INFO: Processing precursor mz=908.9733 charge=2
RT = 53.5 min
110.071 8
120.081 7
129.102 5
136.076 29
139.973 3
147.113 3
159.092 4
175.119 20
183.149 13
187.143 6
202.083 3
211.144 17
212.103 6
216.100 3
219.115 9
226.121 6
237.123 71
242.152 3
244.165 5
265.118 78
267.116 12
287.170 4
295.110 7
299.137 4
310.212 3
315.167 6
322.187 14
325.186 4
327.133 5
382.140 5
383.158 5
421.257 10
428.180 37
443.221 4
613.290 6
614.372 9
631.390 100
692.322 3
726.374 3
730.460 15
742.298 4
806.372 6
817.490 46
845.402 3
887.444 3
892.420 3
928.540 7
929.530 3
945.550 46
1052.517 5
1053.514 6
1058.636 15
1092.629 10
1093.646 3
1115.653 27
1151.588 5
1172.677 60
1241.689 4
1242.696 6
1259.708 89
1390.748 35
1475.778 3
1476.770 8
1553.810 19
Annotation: {"y1": 147.11, "y10": 1052.52, "y11": 1151.59, "y14": 1475.78, "b2": 211.14, "y1-H2O": 129.10, "y3-H2O": 287.17, "y9-H2O": 887.44, "a2": 183.15, "imm. F": 120.08, "y10 isotope": 1053.51}
Suggested sequence: PIMPNIVFVGGINC[Carbamidomethyl]ASK, low
Measured neutral mass: 1815.932 Da

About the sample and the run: The biological material was derived from Bos taurus. Recorded for this sample: strain: Holstein; material: rumen epithelium. Proteolysis: trypsin. The fragmentation method was HCD, and the measurements were made on Q Exactive HF.